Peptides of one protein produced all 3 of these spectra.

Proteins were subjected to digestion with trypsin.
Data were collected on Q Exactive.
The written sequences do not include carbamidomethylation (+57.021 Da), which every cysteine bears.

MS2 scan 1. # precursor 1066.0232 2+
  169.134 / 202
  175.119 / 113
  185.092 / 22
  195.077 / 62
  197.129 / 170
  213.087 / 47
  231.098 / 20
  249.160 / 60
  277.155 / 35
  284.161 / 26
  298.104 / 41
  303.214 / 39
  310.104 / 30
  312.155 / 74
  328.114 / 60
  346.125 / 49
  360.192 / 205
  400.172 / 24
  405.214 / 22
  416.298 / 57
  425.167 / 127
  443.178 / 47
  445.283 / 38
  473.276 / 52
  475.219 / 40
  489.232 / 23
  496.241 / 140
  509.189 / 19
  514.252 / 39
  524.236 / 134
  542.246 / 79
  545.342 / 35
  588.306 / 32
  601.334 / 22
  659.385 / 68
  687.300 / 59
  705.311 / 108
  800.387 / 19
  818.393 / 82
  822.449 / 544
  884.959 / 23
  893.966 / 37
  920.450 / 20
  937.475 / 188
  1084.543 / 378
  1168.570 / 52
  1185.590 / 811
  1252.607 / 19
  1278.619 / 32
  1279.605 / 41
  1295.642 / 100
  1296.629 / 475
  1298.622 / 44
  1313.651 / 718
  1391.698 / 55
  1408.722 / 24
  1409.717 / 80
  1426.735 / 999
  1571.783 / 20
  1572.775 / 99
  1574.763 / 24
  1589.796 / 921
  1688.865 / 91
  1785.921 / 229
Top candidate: ETDPVYLQTFDYNELKR
Confidence: 0.99
Fragment annotation:
169.134: int(PV-CO)
175.119: y1
197.129: int(PV)
213.087: b2-H2O
231.098: b2
249.160: int(YL-CO)
277.155: int(YL)
303.214: y2
312.155: int(DPV)
328.114: b3-H2O
346.125: b3
360.192: int(PVY)
405.214: int(YLQ)
416.298: y3
425.167: b4-H2O
443.178: b4
473.276: int(PVYL)
475.219: int(DPVY)
514.252: a5
524.236: b5-H2O
542.246: b5
545.342: y4
601.334: int(PVYLQ)
659.385: y5
687.300: b6-H2O
705.311: b6
800.387: b7-H2O
818.393: b7
822.449: y6
920.450: y7-NH3
937.475: y7
1084.543: y8
1168.570: y9-NH3
1185.590: y9
1295.642: y10-H2O
1296.629: y10-NH3
1313.651: y10
1408.722: y11-H2O
1409.717: y11-NH3
1426.735: y11
1571.783: y12-H2O
1572.775: y12-NH3
1589.796: y12
1688.865: y13
1785.921: y14

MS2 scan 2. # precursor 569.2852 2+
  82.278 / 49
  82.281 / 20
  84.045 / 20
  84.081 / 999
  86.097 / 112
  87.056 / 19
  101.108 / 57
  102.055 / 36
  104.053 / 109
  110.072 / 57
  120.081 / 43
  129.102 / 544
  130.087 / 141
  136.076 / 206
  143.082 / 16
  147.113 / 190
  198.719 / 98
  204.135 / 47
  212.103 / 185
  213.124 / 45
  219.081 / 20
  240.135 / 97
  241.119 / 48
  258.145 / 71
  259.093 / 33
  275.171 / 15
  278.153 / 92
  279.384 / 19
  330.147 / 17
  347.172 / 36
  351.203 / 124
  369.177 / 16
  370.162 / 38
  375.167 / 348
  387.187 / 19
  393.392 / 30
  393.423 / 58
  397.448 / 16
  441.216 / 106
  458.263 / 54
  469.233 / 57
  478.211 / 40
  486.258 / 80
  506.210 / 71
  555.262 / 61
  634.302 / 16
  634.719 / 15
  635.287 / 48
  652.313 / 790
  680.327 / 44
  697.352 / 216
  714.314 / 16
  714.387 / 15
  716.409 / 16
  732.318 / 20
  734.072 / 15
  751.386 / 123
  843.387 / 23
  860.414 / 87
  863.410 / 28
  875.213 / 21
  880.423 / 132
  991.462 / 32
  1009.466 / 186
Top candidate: KEEVPNYMK
Confidence: 0.99
Fragment annotation:
84.045: immonium E-H2O
84.081: immonium K-NH3
87.056: immonium N
101.108: a1
102.055: immonium E
104.053: immonium M
129.102: y1-H2O
130.087: y1-NH3
136.076: immonium Y
147.113: y1
212.103: int(PN)
240.135: b2-H2O
241.119: b2-NH3
258.145: b2
259.093: int(EE)
278.153: y2
369.177: b3-H2O
370.162: b3-NH3
375.167: int(PNY)
387.187: b3
441.216: y3
458.263: a4
469.233: b4-NH3
486.258: b4
506.210: int(PNYM)
555.262: y4
635.287: y5-NH3
652.313: y5
680.327: b6-NH3
697.352: b6
751.386: y6
843.387: b7-NH3
860.414: b7
880.423: y7
991.462: b8
1009.466: y8

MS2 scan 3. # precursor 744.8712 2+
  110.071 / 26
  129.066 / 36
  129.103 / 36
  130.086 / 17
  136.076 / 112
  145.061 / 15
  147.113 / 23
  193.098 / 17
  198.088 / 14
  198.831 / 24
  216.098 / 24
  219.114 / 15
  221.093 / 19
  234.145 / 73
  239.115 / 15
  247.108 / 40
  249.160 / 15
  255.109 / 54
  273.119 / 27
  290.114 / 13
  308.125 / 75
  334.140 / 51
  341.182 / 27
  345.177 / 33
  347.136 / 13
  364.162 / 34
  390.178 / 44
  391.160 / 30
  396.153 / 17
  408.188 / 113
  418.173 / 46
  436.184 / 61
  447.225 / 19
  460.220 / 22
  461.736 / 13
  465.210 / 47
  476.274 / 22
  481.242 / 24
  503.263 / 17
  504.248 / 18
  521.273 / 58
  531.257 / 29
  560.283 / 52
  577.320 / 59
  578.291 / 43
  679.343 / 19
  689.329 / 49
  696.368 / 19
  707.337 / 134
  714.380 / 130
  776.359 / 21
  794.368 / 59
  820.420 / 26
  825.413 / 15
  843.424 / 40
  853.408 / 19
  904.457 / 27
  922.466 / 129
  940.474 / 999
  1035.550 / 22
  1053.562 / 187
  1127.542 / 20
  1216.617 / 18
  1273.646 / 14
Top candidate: GASGYLPEHTLESK
Confidence: 0.99
Fragment annotation:
110.071: immonium H
129.066: b2
129.103: y1-H2O
130.086: y1-NH3
136.076: immonium Y
145.061: int(SG)
147.113: y1
193.098: int(GY-CO)
198.088: b3-H2O
216.098: b3
221.093: int(GY)
234.145: y2
239.115: int(HT)
255.109: b4-H2O
273.119: b4
290.114: int(SGY-H2O)
308.125: int(SGY)
345.177: y3-H2O
364.162: int(PEH)
408.188: a5
418.173: b5-H2O
436.184: b5
461.736: y8-H2O++
465.210: int(PEHT)
476.274: y4
481.242: int(EHTL)
531.257: b6-H2O
577.320: y5
578.291: int(PEHTL)
696.368: y6-H2O
707.337: int(PEHTLE)
714.380: y6
825.413: y7-H2O
843.424: y7
922.466: y8-H2O
940.474: y8
1035.550: y9-H2O
1053.562: y9
1216.617: y10
1273.646: y11

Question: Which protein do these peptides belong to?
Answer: glycerophosphodiester phosphodiesterase (glpQ, A0AAE6IW36, Treponema phagedenis).

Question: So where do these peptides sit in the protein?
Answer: GASGYLPEHTLESK (33-46), ETDPVYLQTFDYNELKR (196-212), KEEVPNYMK (313-321).

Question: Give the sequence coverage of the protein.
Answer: 40 of 357 residues, which is 11%.